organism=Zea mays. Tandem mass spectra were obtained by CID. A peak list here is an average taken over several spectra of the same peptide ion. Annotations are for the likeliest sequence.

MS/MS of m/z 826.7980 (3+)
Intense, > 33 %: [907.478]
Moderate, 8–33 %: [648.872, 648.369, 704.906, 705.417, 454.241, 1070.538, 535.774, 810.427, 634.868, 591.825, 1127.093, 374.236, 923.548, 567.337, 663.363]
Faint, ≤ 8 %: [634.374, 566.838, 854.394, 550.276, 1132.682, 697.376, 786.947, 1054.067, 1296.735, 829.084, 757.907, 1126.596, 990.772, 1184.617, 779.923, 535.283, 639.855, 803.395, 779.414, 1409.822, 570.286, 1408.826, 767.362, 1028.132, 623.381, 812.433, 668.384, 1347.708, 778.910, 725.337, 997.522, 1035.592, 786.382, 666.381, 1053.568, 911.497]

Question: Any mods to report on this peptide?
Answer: Nope.

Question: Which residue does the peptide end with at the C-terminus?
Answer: It is lysine (K).

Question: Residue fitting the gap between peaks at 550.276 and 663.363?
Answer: Spacing 113.087 -> leucine or isoleucine (L/I), residue mass 113.084.

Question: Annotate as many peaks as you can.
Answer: y5 at 550.276 | y6 at 663.363 | y7 at 810.427 | y8 at 907.478 | y8^2+ at 454.241 | y9 at 1070.538 | y9^2+ at 535.774 | y13^2+ at 778.910 | y19^2+ at 1126.596 | b3 at 374.236 | b10 at 1132.682 | b10^2+ at 566.838 | b11^2+ at 648.369 | b12 at 1408.826 | b12^2+ at 704.906 | b11-NH3^2+ at 639.855 | b10^2+ 13C at 567.337 | b11^2+ 13C at 648.872 | b12^2+ 13C at 705.417 | y13^2+ 13C at 779.414 | y13^2+ 13C2 at 779.923 | y19^2+ 13C at 1127.093 | b12 13C at 1409.822

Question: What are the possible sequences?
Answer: ILFLNAHIPLYLYPFLNTTSK
Match confidence: 0.99

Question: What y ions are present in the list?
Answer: y5, y6, y7, y8, y9, y13 and y19.

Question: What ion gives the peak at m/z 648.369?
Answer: What appears at m/z 648.369 is b11^2+, namely the first 11 residues (ILFLNAHIPLY), charge 2+.

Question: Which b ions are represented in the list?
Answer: b3, b10, b11 and b12.